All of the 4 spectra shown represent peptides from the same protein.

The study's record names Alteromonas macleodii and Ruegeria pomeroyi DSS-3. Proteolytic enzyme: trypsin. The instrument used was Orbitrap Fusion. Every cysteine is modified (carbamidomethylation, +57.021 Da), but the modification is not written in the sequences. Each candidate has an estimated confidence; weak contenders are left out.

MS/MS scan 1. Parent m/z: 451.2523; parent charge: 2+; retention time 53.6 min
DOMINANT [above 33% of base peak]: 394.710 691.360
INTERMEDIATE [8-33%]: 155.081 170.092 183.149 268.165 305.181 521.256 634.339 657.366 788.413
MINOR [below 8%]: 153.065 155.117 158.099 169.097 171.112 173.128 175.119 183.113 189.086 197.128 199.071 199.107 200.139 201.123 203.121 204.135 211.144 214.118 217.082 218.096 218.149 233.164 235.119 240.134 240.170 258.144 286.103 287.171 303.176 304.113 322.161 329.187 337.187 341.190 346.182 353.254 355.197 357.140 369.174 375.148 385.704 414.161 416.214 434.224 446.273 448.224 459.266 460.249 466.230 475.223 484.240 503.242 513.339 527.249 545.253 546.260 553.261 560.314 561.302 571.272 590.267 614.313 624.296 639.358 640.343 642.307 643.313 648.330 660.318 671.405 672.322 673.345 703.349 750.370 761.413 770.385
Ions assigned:
ion	m/z
y2 +AK	218.149
y3 +S	305.181
y4 +E	434.224
y5 +S	521.256
y6 +I	634.339
y7 +G	691.360
y7^2	346.182
y8 +P	788.413
y8^2	394.710
b2 +LP	211.144
b3 +G	268.165
y2-18	200.139
y2-17	201.123
y3-18	287.171
y4-18	416.214
y5-18	503.242
y7-18	673.345
y8-18^2	385.704
a2	183.149
a3	240.170
int(PG)	155.081
int(GI)	171.112
int(SE-28)	189.086
int(SE-18)	199.071
int(SE)	217.082
int(GIS-18)	240.134
int(GIS)	258.144
int(SES-18)	286.103
int(SES)	304.113
int(PGIS)	355.197
int(SESA)	375.148
int(PGISE)	484.240
int(PGISES)	571.272
ID: LPGISESAK
Probability correct: 99%
Runners-up: none in contention
Probable second peptide in the scan: AAISDAISR, charge 2, m/z 452.25; its peaks: y1 175.119, y4 446.273, y5 561.302, y6 648.330, y7 761.413

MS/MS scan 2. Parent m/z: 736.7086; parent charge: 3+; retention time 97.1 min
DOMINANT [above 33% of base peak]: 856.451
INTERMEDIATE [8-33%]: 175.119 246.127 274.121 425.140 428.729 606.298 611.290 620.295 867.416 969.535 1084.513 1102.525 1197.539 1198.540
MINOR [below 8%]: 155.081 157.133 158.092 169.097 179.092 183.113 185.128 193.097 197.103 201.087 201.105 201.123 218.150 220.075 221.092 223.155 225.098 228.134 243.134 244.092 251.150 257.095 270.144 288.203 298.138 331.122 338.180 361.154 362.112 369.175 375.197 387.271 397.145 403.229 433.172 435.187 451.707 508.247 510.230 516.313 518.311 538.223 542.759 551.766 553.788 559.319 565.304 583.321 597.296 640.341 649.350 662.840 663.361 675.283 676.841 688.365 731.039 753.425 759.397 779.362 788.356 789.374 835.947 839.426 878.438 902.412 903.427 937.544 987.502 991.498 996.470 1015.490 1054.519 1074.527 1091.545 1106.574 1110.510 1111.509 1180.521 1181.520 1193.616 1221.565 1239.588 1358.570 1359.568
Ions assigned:
ion	m/z
y1 +R	175.119
y3 +AE	375.197
y5 +AL	559.319
y6 +E	688.365
y7 +A	759.397
y8 +P	856.451
y8^2	428.729
y9 +L	969.535
y11 +SH	1193.616
y15^2	835.947
b4	425.140
b5 +I	538.223
b6 +H	675.283
b7 +L	788.356
b8 +N	902.412
b8^2	451.707
b9 +L	1015.490
b9^2	508.247
b10 +S	1102.525
b10^2	551.766
b11 +H	1239.588
b11^2	620.295
b12^2 +L	676.841
y1-17	158.092
y8-17	839.426
b10-18	1084.513
b10-18^2	542.759
b11-18	1221.565
b11-18^2	611.290
a4	397.145
a5	510.230
a9	987.502
a10	1074.527
p-17^3	731.039
int(AL-28)	157.133
int(PA)	169.097
int(LS-18)	183.113
int(AL)	185.128
int(SH-28)	197.103
int(AE)	201.087
int(LS)	201.123
int(HI-28)	223.155
int(SH)	225.098
int(LN)	228.134
int(HI)	251.150
int(PAE)	298.138
int(LSH)	338.180
int(PAEA)	369.175
ID: DGDHIHLNLSHLPAEALAER
Probability correct: 99%
Runners-up: none in contention
Probable second peptide in the scan: LCSNEMSMMVLR, charge 2, m/z 735.83; its peaks: b2 274.121, y2 288.203, b3 361.154, y3 387.271, y4 518.311, y5 649.350, y8 996.470, y9 1110.510, y10 1197.539

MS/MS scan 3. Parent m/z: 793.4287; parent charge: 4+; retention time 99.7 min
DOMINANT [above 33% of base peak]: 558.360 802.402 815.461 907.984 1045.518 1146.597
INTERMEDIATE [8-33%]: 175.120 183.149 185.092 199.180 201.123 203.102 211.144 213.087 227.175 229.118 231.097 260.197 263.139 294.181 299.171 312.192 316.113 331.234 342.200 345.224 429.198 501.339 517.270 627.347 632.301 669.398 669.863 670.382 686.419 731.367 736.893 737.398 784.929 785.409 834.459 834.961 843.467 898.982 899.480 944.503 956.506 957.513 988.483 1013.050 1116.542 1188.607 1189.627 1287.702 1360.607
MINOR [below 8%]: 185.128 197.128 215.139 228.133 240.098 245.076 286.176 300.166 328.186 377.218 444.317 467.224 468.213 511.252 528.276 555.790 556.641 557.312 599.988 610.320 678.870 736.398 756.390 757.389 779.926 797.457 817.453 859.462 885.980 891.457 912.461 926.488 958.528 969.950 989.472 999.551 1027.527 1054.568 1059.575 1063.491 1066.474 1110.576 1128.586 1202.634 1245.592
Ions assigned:
ion	m/z
y2 +LK	260.197
y3 +A	331.234
y4 +I	444.317
y5 +G	501.339
y6 +G	558.360
y7 +Q	686.419
y8 +E	815.461
y9 +E	944.503
y11 +TT	1146.597
y13^2 +PL	678.870
b2 +VE	229.118
b5 +GNK	528.276
b6 +V	627.347
b7 +E	756.390
b9 +LS	956.506
b13^2	736.398
b15^2 +IT	843.467
b16^2 +E	907.984
b18^2 +PL	1013.050
y7-17	669.398
y8-18	797.457
y9-18	926.488
y11-18	1128.586
y13-18^2	669.863
y15-17^2	785.409
b5-17	511.252
b6-17	610.320
b15-18^2	834.459
b16-18^2	898.982
b16-17^2	899.480
b19-18^2	1054.568
a2	201.123
int(PL-28)	183.149
int(TT-18)	185.092
int(IA)	185.128
int(PV)	197.128
int(TT)	203.102
int(PL)	211.144
int(TE-18)	213.087
int(IT)	215.139
int(GGI)	228.133
int(TE)	231.097
int(PLT-18)	294.181
int(GGIA)	299.171
int(GNK)	300.166
int(PLT)	312.192
int(VEL)	342.200
b15-18^2 iso1	834.961
b9 iso1	957.513
ID: VEGNKVELSYRPVITEPLTTEEQGGIALK
Probability correct: 99%
Runners-up: none in contention

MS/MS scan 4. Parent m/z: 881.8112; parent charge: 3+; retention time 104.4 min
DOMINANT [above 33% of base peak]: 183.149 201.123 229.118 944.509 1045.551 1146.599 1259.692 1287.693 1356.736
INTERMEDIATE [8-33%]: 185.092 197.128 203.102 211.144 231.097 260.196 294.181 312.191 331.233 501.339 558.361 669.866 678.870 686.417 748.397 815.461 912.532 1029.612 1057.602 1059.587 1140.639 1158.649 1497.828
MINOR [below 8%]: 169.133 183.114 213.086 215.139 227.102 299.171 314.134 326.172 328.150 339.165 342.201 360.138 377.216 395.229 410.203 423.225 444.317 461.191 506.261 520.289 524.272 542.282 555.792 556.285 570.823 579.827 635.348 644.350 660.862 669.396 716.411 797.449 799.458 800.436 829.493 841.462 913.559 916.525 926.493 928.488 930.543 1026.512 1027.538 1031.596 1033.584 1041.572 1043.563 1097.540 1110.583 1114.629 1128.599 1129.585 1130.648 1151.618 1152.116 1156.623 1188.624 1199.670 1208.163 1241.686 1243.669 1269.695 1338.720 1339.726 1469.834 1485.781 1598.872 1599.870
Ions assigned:
ion	m/z
y2 +LK	260.196
y3 +A	331.233
y4 +I	444.317
y5 +G	501.339
y6 +G	558.361
y7 +Q	686.417
y8 +E	815.461
y10 +TE	1045.551
y11 +T	1146.599
y12 +L	1259.692
y13 +P	1356.736
y13^2	678.870
y14 +E	1485.781
y21^2	1151.618
y22^2 +L	1208.163
b2 +VE	229.118
b3 +L	342.201
b6 +SYR	748.397
b7^2 +P	423.225
b9 +VI	1057.602
b10 +T	1158.649
b10^2	579.827
b11 +E	1287.693
b11^2	644.350
b13 +PL	1497.828
b14 +T	1598.872
y7-17	669.396
y8-18	797.449
y10-18	1027.538
y13-18	1338.720
y13-18^2	669.866
b10-18	1140.639
b10-18^2	570.823
b11-18^2	635.348
b15-18^2	841.462
a2	201.123
a9	1029.612
a10	1130.648
a13	1469.834
int(PV-28)	169.133
int(PL-28)	183.149
int(TT-18)	185.092
int(PV)	197.128
int(TT)	203.102
int(PL)	211.144
int(TE-18)	213.086
int(IT)	215.139
int(EP)	227.102
int(TE)	231.097
int(PLT-18)	294.181
int(GGIA)	299.171
int(PLT)	312.191
int(TEP)	328.150
int(TEE)	360.138
int(TTEE)	461.191
int(LSYR)	520.289
int(PLTTE)	542.282
y21^2 iso1	1152.116
y13-18 iso1	1339.726
b14 iso1	1599.870
ID: VELSYRPVITEPLTTEEQGGIALK
Probability correct: 99%
Runners-up: none in contention

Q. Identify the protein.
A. Succinate dehydrogenase flavoprotein subunit (sdhA, Q5LXE8, Ruegeria pomeroyi).

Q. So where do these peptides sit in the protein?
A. DGDHIHLNLSHLPAEALAER (310-329), LPGISESAK (330-338), VEGNKVELSYRPVITEPLTTEEQGGIALK (564-592), VELSYRPVITEPLTTEEQGGIALK (569-592).

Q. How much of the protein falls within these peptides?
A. Together they cover 58 out of 601 residues (10%).